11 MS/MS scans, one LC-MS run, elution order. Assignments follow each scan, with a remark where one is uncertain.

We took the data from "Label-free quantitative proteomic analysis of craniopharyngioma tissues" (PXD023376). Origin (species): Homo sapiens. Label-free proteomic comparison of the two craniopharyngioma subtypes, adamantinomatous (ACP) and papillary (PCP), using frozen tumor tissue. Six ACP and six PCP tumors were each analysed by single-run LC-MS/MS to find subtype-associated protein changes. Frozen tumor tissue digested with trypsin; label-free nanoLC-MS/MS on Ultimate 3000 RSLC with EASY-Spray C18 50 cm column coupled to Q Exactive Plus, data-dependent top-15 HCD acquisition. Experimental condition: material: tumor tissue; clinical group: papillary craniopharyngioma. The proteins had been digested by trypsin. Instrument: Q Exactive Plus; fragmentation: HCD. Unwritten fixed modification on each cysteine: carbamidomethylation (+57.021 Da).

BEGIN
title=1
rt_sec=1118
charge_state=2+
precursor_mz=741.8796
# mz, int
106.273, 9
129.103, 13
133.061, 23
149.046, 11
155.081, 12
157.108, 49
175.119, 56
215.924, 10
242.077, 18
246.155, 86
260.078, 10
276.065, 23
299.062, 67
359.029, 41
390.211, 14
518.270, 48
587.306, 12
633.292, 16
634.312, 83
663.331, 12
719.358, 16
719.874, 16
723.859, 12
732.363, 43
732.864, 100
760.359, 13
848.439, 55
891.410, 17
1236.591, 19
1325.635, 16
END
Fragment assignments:
y1+	175.119
y2+	246.155
y6+	634.312
y13+	1325.635
y13++	663.331
b8+	848.439
b12+	1236.591
y1-H2O+	157.108
parent-H2O++	732.363
parent-NH3++	732.864
int(GP)	155.081
Peptide matches:
1) RHGPLTADGTTEAR isolated at M+1 [0.80]
2) anything else [0.20]

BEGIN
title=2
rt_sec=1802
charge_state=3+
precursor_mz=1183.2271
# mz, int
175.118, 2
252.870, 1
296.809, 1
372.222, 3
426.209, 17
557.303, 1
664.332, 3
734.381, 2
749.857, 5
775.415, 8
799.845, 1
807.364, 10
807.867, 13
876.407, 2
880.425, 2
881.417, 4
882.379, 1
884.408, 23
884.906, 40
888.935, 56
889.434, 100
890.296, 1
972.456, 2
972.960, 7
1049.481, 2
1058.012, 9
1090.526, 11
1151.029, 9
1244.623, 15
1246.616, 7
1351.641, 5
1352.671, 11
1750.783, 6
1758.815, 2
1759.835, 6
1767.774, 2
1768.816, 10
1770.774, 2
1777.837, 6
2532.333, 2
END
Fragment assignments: no assignments
Peptide matches: unassigned

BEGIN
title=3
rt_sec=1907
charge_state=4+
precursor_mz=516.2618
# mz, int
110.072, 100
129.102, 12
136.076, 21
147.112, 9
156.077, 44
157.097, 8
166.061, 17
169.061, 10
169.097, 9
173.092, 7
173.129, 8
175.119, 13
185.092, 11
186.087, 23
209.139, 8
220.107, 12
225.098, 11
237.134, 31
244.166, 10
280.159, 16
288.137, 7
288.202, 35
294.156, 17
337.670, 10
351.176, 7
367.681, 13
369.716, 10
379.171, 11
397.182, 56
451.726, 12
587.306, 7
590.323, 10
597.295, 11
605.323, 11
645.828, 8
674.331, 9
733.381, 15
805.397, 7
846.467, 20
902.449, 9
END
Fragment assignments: no assignments
Peptide matches: no peptide assigned

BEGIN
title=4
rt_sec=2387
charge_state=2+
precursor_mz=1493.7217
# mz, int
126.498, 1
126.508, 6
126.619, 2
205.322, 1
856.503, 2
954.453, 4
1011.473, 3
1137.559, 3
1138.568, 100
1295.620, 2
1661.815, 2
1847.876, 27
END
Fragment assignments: no assignments
Peptide matches: none found

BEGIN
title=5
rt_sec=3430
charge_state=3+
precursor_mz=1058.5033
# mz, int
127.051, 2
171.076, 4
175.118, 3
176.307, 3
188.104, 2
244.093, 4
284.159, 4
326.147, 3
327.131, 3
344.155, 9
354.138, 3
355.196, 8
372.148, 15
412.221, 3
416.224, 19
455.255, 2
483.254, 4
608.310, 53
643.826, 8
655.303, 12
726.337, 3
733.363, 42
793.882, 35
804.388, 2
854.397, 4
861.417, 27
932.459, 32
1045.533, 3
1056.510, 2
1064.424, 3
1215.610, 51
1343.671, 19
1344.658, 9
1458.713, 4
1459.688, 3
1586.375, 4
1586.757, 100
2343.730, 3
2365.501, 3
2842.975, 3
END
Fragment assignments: no assignments
Peptide matches: unknown

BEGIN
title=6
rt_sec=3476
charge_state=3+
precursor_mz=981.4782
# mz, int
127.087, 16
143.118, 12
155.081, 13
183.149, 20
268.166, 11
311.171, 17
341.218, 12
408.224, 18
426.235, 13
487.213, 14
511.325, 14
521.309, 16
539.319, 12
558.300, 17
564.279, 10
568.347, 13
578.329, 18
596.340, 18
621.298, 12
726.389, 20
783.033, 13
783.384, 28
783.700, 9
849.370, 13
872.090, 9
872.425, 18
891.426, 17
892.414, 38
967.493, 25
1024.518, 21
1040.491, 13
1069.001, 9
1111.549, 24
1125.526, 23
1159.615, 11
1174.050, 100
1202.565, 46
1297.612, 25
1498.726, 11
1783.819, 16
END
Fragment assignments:
y16++	891.426
y19++	1069.001
y20++	1125.526
y21++	1174.050
b17-NH3+	1783.819
Peptide matches:
1) VGDPPQPLPEEPMEVQGAERASPEPQR isolated at M+2 [0.60]
2) anything else [0.40]

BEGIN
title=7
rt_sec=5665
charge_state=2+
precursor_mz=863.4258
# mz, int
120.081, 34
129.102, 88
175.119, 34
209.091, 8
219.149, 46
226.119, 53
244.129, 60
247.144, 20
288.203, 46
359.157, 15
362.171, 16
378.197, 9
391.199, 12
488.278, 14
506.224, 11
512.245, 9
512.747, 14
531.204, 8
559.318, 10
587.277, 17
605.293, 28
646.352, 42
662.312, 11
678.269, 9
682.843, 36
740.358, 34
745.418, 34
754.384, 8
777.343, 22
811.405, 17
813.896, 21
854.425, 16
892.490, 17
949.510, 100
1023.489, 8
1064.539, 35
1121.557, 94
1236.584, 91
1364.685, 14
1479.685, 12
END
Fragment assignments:
y1+	175.119
y2+	288.203
y4+	488.278
y5+	559.318
y6+	646.352
y7+	745.418
y8+	892.490
y9+	949.510
y10+	1064.539
y11+	1121.557
y12+	1236.584
y13+	1364.685
y13++	682.843
y14++	740.358
y15++	813.896
b2+	247.144
b3+	362.171
b5+	605.293
b6+	662.312
b7+	777.343
b5-H2O+	587.277
a2+	219.149
parent-H2O++	854.425
int(DK)	244.129
int(DKD)	359.157
int(FDK)	391.199
int(FDKD)	506.224
immonium F	120.081
Peptide matches:
1) VFDKDGN[Deamidated]GFVSAAELR [0.99]
Intensity explained: 79% | From protein: Calmodulin-like protein 3 (CALML3, P27482)

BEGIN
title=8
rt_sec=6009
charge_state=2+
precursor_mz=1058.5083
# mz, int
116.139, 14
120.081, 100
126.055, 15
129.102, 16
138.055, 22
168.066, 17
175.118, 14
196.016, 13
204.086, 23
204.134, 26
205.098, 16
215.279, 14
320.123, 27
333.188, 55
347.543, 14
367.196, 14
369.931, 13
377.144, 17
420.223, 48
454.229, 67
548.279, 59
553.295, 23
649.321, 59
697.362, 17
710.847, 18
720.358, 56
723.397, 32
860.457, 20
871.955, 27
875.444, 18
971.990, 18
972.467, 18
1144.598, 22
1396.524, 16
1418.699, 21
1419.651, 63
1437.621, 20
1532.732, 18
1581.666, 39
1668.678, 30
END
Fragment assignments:
y2+	204.134
y3+	367.196
y4+	454.229
y5+	553.295
y7+	723.397
y8+	860.457
y11+	1144.598
y13+	1419.651
y14+	1532.732
y16++	871.955
y19++	972.467
b8+	697.362
y1-H2O+	129.102
Peptide matches:
1) GDSGGPLLCN[Deamidated]NVAHGIVSYGK [0.95]
Intensity explained: 32% | From protein: Cathepsin G (CTSG, P08311)

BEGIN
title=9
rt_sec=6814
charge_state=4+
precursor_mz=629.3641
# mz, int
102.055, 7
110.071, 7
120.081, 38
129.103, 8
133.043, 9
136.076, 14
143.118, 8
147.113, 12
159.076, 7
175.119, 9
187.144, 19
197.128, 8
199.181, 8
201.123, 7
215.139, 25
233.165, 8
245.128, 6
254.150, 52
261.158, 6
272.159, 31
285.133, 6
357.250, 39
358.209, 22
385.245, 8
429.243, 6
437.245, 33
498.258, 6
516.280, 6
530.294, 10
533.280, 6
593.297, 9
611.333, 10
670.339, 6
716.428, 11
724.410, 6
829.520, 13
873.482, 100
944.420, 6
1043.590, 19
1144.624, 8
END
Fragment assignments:
y1+	147.113
y2+	261.158
y3+	358.209
y4+	429.243
y5+	530.294
y8+	873.482
y8++	437.245
y10+	1043.590
y11+	1144.624
y1-H2O+	129.103
a2+	143.118
int(TG)	159.076
int(LT-CO)	187.144
int(LT-H2O)	197.128
int(VT)	201.123
int(LT)	215.139
int(PF)	245.128
int(LTG-H2O)	254.150
int(LTG)	272.159
int(LTGL)	385.245
int(PFVTA)	516.280
immonium E	102.055
immonium F	120.081
Peptide matches:
1) IGFAEKVAAKVAALTGLPFVTAPNK isolated at M+1 [0.90]
Intensity explained: 72% | From protein: Fumarate hydratase, mitochondrial (FH, P07954)

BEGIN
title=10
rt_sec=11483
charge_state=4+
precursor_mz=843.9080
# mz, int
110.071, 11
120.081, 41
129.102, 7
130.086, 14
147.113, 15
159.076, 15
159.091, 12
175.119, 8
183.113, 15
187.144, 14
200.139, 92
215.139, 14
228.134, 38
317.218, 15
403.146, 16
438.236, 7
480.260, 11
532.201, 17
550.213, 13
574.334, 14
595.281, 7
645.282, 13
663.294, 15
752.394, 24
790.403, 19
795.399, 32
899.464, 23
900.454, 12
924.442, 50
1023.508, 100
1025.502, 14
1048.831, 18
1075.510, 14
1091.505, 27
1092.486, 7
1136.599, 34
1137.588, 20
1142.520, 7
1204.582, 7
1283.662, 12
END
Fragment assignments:
y1+	147.113
y3+	317.218
y5+	574.334
y7+	790.403
y10+	1091.505
y11+	1204.582
b2+	228.134
y1-H2O+	129.102
y1-NH3+	130.086
b14-NH3++	795.399
a2+	200.139
int(DDAT)	403.146
immonium H	110.071
immonium W	159.091
Peptide matches:
1) NLSQILSDREEIAHN[Deamidated]MQSTLDDATDAWGIK [0.25]
2) NLSQILSDREEIAHNMQSTLDDATDAWGIK isolated at M+1 [0.05]
3) anything else [0.70]

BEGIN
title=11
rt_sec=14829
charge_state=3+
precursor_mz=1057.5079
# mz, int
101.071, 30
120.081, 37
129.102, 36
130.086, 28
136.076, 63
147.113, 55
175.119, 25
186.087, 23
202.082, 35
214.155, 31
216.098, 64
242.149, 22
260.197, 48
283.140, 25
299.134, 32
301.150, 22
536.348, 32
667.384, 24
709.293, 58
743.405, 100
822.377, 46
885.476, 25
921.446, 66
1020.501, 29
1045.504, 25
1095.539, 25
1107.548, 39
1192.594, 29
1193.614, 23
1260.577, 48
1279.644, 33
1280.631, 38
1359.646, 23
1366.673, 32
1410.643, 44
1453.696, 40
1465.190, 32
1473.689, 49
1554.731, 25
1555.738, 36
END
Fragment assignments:
y1+	175.119
y6+	709.293
y7+	822.377
y8+	921.446
y10+	1107.548
y13+	1410.643
y25++	1465.190
b2+	242.149
a1+	101.071
a2+	214.155
immonium Y	136.076
Peptide matches:
1) QLYEEEIRELQ[Deamidated]SQISDTSVVLSMDNSR [0.40]
2) QLYEEEIRELQSQ[Deamidated]ISDTSVVLSMDNSR [0.30]
3) QLYEEEIR[Deamidated]ELQSQISDTSVVLSMDNSR [0.10]
4) anything else [0.20]
Localization is not certain.